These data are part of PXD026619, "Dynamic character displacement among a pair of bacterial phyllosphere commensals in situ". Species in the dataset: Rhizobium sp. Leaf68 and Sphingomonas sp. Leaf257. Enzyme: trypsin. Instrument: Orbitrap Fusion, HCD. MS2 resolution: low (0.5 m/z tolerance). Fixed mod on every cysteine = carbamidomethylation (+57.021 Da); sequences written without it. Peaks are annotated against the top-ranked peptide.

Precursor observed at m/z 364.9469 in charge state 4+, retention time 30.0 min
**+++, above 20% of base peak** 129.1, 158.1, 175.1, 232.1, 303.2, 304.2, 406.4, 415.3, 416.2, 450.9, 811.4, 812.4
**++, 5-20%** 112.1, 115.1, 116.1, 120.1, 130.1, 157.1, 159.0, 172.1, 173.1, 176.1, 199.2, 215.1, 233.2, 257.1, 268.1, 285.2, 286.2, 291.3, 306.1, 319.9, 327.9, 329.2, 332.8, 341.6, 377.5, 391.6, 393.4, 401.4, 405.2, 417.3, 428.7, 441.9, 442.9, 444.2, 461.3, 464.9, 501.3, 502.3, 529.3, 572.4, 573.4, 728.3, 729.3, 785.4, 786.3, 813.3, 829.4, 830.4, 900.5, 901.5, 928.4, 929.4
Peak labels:
* 175.1 = y1 +R
* 232.1 = y2 +G
* 303.2 = y3 +A
* 416.2 = y4 +I
* 529.3 = y5 +I
* 901.5 = y9
* 728.3 = b6
* 829.4 = b7 +T
* 415.3 = b7(2+)
* 928.4 = b8 +V
* 464.9 = b8(2+)
* 157.1 = y1-H2O
* 158.1 = y1-NH3
* 215.1 = y2-NH3
* 406.4 = b7-H2O(2+)
* 257.1 = a2
* 285.2 = b2 or y3-H2O
* 120.1 = immonium F
* 417.3 = y4+i
Candidate peptides:
#1 FHDRGDTVIIAGR: 0.99
Chemical formula: C63H101N21O19
Monoisotopic mass: 1455.7583 Da
Share of listed intensity explained: 49%
Bond coverage: 8 of 12
From protein: SDR family oxidoreductase (N4G62_07385, A0ABU5LPI8)
Stretches of unproven order: F1-R4, G5-D6